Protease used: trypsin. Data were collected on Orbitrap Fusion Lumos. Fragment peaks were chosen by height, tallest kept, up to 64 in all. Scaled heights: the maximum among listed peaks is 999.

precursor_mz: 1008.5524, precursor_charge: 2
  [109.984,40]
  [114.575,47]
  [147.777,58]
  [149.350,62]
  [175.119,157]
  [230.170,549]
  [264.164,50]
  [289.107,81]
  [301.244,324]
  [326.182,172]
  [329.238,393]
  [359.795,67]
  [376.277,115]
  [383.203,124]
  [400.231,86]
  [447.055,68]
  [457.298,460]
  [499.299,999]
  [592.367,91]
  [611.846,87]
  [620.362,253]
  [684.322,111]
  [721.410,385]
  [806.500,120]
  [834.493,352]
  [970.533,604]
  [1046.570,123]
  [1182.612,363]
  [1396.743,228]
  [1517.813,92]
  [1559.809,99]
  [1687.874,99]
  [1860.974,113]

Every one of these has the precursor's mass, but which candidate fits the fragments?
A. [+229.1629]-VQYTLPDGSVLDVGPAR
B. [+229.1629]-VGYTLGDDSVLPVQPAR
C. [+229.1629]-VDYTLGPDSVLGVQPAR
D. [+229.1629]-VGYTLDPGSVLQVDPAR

Option A.

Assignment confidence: 99%
Marked peaks:
| m/z | ion |
|---|---|
| 175.119 | y1 |
| 230.170 | whole tag |
| 301.244 | a1 |
| 326.182 | y3-NH3 |
| 329.238 | b1 |
| 383.203 | y4-NH3 |
| 400.231 | y4 |
| 457.298 | b2 |
| 499.299 | y5 |
| 592.367 | a3 |
| 620.362 | b3 |
| 721.410 | b4 |
| 806.500 | a5 |
| 834.493 | b5 |
| 970.533 | y10 |
| 1046.570 | b7 |
| 1182.612 | y12 |
| 1396.743 | y14 |
| 1517.813 | b12 |
| 1559.809 | y15 |
| 1687.874 | y16 |